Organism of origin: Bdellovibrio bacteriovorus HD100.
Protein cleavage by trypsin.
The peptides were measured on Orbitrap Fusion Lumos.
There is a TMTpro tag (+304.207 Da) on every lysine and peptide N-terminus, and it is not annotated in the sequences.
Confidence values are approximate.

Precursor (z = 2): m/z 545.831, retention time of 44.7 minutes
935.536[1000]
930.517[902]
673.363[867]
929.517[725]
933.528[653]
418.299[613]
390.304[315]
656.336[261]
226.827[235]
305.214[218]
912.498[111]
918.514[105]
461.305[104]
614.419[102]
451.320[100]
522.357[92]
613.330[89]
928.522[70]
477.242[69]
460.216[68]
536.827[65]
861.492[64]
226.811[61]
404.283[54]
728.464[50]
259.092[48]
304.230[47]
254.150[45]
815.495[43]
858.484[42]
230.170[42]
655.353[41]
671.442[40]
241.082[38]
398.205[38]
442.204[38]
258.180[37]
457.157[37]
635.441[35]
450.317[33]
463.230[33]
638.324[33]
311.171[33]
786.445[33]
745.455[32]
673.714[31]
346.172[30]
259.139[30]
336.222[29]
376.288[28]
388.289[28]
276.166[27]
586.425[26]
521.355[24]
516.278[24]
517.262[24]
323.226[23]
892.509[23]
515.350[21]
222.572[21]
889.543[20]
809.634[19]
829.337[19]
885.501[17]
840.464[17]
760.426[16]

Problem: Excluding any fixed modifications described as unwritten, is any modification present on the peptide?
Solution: None.

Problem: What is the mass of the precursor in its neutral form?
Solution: 1089.647 Da; that is (m/z − 1.00728) times 2.

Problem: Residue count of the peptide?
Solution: The peptide is 8 residues long.

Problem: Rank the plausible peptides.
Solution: IPVGGSTR, 0.99

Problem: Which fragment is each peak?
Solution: 254.15 internal-PVG | 259.14 y2-NH3 | 276.17 y2 | 305.21 whole tag | 311.17 internal-PVGG | 346.17 y3-NH3 | 390.30 a1 | 398.21 internal-PVGGS | 418.30 b1 | 460.22 y5-NH3 | 477.24 y5 | 515.35 b2 | 536.83 p-H2O++ | 586.43 a3 | 614.42 b3 | 655.35 y7-H2O | 656.34 y7-NH3 | 671.44 b4 | 673.36 y7 | 728.46 b5 | 815.50 b6

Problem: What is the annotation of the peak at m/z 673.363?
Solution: The peak at m/z 673.363 is y7: the last 7 residues (PVGGSTR), charge 1+.